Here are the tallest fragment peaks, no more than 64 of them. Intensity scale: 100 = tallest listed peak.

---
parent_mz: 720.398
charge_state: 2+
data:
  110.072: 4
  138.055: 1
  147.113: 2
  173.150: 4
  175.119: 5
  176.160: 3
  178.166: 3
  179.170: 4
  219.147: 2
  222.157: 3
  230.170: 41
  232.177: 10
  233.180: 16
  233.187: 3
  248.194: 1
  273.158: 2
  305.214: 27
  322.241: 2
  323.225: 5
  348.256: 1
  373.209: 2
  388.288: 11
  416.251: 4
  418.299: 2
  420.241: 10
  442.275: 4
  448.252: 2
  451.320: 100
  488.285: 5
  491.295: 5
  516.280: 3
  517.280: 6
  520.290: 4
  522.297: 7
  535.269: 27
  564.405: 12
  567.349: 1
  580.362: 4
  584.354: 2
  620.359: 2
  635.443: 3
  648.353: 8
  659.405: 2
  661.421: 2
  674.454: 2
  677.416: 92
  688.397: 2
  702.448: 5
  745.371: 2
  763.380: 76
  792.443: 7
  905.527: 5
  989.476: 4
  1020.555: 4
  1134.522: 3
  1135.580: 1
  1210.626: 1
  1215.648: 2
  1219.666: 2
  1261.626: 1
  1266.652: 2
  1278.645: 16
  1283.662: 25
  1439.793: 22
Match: (+304.21)-DDLDPEK(+304.21)
Estimated probability: 0.99
Modified residues: a TMTpro tag on the N-terminus and a TMTpro tag on K7
Molecular formula: C50[13C]14H104N10[15N]4O22
Theoretical neutral mass: 1438.7801 Da
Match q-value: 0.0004
Taxon: Homo sapiens
Measured neutral mass: 1438.781 Da
Fragment ions: {"451.32": "y1", "677.42": "y3", "763.38": "b4", "535.27": "b2", "305.21": "tag ion", "1439.79": "parent", "420.24": "b1", "648.35": "b3", "792.44": "y4", "905.53": "y5", "989.48": "b6", "1020.56": "y6", "580.36": "y2", "745.37": "b4-18", "620.36": "a3", "659.41": "y3-18"}

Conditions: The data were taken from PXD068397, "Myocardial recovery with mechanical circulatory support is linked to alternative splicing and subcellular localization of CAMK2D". The material is from Homo sapiens. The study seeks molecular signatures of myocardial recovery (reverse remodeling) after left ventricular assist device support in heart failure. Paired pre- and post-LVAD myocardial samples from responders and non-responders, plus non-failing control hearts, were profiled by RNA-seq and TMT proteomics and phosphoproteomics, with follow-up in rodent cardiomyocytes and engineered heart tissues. The enzyme used for digestion was trypsin. Spectra were acquired on Q Exactive HF-X. Note that fragments of known charge are reported as if singly charged.